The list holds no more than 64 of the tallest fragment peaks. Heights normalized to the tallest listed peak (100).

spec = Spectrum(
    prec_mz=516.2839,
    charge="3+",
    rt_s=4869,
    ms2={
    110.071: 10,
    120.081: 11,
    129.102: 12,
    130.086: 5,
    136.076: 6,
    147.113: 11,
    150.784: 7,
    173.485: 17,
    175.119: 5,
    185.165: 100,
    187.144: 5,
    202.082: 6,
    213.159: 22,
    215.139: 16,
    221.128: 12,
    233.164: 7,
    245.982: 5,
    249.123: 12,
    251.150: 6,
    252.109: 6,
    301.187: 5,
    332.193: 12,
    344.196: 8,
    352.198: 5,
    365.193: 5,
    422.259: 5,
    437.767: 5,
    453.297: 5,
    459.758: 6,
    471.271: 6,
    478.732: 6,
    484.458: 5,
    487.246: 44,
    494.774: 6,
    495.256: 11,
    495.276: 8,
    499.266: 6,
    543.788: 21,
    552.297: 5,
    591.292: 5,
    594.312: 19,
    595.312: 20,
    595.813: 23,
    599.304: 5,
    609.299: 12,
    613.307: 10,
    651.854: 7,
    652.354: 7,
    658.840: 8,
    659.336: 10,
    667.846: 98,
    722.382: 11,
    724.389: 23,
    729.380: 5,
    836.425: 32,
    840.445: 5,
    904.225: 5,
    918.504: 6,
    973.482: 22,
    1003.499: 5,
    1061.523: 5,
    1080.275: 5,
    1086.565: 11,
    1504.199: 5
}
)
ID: VIFTIHNLNYGQK (prob. 99%)
Matched intensity: 72%
Backbone bonds with an ion: 11 of 12
Order not fixed by the main ion series: G11-Q12
Fragment matches: 110.071 immonium H; 120.081 immonium F; 129.102 y_1-18; 130.086 y_1-17; 136.076 immonium Y; 147.113 y_1; 185.165 a_2; 187.144 int TI-28; 213.159 b_2; 215.139 int TI; 221.128 int FT-28; 249.123 int FT; 251.150 int IH; 252.109 int HN; 332.193 y_3; 352.198 int TIH; 365.193 int IHN; 478.732 y_8-17(2+); 487.246 y_8(2+); 495.256 y_4; 499.266 int FTIH; 543.788 y_9(2+); 594.312 y_10(2+); 609.299 y_5; 658.840 y_11-18(2+); 659.336 y_11-17(2+); 667.846 y_11(2+); 722.382 y_6; 724.389 y_12(2+); 836.425 y_7; 973.482 y_8; 1086.565 y_9

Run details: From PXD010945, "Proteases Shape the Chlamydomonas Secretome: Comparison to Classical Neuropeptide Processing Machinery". The sample was obtained from Chlamydomonas reinhardtii. Experimental condition: material: soluble secretome of mating gametes; extract: SDS-PAGE gel slice, tryptic digest. Protein digestion was performed with trypsin. Data acquired on Orbitrap Fusion.